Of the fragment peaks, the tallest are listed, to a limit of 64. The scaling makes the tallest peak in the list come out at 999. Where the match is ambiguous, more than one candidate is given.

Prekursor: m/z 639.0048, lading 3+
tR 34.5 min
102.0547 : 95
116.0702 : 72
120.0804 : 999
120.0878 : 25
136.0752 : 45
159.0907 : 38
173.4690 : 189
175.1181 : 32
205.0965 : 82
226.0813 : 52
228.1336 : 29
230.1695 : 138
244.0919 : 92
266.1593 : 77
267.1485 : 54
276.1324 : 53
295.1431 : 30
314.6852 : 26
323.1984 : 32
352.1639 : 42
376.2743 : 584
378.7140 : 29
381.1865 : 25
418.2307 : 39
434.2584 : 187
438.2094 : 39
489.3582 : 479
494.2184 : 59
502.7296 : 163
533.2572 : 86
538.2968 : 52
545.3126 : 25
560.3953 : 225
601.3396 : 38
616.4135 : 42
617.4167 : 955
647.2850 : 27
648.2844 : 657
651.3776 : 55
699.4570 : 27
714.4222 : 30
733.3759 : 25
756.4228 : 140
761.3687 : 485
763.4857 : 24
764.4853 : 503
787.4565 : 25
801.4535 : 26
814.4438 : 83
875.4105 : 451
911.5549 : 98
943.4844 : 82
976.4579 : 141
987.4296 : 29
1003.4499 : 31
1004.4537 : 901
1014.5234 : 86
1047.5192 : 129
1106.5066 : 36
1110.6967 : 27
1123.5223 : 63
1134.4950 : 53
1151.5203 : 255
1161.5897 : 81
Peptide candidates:
1) [TMT6plex]-GMDDLNEFFGALK[TMT6plex], 0.99
Error: -1.9 ppm
Explained intensity: 79%
Cleavages seen: 11 of 12
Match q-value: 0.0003
From protein: C2H2-type domain-containing protein (CTHT_0025430, G0S5Z1)
Protein positions: 362-374
Observed mass: 1913.993 Da
Annotated peaks: y1 +K[TMT6plex] = 376.2743; y2 +L = 489.3582; y3 +A = 560.3953; y4 +G = 617.4167; y5 +F = 764.4853; y6 +F = 911.5549; b2 +[TMT6plex]-GM = 418.2307; b3 +D = 533.2572; b4 +D = 648.2844; b5 +L = 761.3687; b6 +N = 875.4105; b7 +E = 1004.4537; b8 +F = 1151.5203; b7-NH3 = 987.4296; b8-NH3 = 1134.4950; a5 = 733.3759; a7 = 976.4579; a8 = 1123.5223; internal FG = 205.0965; internal NE-H2O = 226.0813; internal LN = 228.1336; internal NE = 244.0919; internal FF-CO = 267.1485; internal FGA = 276.1324; internal FF = 295.1431; internal FFG = 352.1639; imm. E = 102.0547; imm. F = 120.0804; cleaved tag = 230.1695
Likely interfering peptide: [TMT6plex]-LEELSMDLP, 2+, precursor 638.34. Ions: y1 = 116.0702; b3 = 601.3396; b4 = 714.4222; b5 = 801.4535; b7 = 1047.5192

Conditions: Source species: Thermochaetoides thermophila. The sample: strain: CGMCC 3.17990; material: mycelium; medium: CCM medium; time: 3 days growth; temperature: 30, 50 and 55 °C mixed in one TMT set; fraction: 7. Proteins were cut into peptides with trypsin. Precursors were fragmented using HCD; instrument: Q Exactive Plus.